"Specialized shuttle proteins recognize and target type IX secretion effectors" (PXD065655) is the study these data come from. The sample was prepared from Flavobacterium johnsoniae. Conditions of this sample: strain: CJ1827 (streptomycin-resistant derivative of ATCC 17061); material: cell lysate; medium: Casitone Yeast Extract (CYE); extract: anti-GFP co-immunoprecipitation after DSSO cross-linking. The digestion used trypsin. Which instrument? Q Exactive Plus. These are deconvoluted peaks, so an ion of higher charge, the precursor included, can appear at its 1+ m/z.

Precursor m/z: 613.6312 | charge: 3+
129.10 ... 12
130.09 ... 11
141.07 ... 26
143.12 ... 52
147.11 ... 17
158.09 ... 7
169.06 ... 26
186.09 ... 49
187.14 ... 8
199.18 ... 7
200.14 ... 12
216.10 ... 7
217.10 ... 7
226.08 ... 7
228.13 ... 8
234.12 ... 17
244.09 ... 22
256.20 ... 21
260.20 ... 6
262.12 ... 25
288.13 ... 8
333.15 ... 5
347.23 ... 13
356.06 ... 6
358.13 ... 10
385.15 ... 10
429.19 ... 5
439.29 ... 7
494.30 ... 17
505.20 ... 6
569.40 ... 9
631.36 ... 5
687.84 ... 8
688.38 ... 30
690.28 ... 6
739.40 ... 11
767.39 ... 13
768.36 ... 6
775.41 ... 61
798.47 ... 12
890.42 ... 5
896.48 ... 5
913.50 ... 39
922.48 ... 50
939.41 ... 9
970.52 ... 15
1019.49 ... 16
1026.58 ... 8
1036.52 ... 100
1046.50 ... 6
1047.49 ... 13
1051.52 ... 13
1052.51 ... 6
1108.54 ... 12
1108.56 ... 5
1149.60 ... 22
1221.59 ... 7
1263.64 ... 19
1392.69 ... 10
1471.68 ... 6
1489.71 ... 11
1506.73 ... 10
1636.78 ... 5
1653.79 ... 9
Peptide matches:
#1 ANFNENINFSGHFSLK 0.99
Elemental formula: C83H119N23O25
Precursor error: -1.6 ppm
Cleavages seen: 14 of 15
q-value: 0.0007
From protein: PKD domain containing protein (Fjoh_1123, A5FKW5)
Taxon: Flavobacterium johnsoniae
Precursor neutral mass: 1837.872 Da
Stretches of unproven order: A1-N2
Interpreted peaks: {"129.10": "y1-H2O", "130.09": "y1-NH3", "147.11": "y1", "158.09": "a2", "169.06": "b2-NH3", "186.09": "b2", "200.14": "int. NI-CO", "216.10": "int. NE-CO", "226.08": "int. NE-H2O", "228.13": "int. NI", "234.12": "int. NF-CO", "244.09": "int. NE", "260.20": "y2", "262.12": "int. NF", "333.15": "b3", "347.23": "y3", "358.13": "int. NEN", "429.19": "b4-H2O", "494.30": "y4", "505.20": "int. NFNE", "631.36": "y5", "687.84": "y12-H2O++", "688.38": "y6", "690.28": "b6", "775.41": "y7", "922.48": "y8", "1019.49": "y9-NH3", "1036.52": "y9", "1149.60": "y10", "1263.64": "y11", "1392.69": "y12", "1489.71": "y13-NH3", "1506.73": "y13", "1636.78": "y14-NH3", "1653.79": "y14"}